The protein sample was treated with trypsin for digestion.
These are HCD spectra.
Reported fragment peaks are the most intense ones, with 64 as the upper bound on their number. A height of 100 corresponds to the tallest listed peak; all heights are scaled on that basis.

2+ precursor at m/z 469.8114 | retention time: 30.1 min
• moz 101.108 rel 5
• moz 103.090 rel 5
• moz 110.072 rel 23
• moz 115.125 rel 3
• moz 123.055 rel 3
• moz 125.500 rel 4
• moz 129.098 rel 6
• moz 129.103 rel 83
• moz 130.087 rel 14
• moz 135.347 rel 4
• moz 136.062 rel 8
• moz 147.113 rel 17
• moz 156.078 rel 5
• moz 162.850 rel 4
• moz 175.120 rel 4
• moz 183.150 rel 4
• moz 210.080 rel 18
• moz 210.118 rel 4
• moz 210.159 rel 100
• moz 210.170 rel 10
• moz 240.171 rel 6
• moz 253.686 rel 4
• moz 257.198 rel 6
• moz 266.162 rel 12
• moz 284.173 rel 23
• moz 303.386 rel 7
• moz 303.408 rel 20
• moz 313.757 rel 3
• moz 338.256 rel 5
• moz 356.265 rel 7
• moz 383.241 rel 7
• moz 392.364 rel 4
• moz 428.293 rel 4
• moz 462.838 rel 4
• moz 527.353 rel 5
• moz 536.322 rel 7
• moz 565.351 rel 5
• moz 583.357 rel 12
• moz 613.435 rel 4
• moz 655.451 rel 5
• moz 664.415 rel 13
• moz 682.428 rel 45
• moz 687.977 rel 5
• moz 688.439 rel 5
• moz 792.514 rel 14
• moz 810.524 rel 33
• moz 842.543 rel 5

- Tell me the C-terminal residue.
  Lysine, i.e. K.

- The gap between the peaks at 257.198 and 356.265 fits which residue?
  The gap comes to 99.067. The residue that fits is valine (V), residue mass 99.068.

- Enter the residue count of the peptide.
  Residue count: 8.

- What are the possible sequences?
  1. KKVTVVHK (0.99)

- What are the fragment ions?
  - 147.11: y1
- 284.17: y2
- 383.24: y3
- 583.36: y5
- 682.43: y6
- 810.52: y7
- 257.20: b2
- 356.27: b3
- 655.45: b6
- 792.51: b7
- 129.10: y1-H2O
- 130.09: y1-NH3
- 266.16: y2-H2O
- 565.35: y5-H2O
- 664.42: y6-H2O
- 240.17: b2-NH3
- 338.26: b3-H2O
- 101.11: a1
- 110.07: imm. H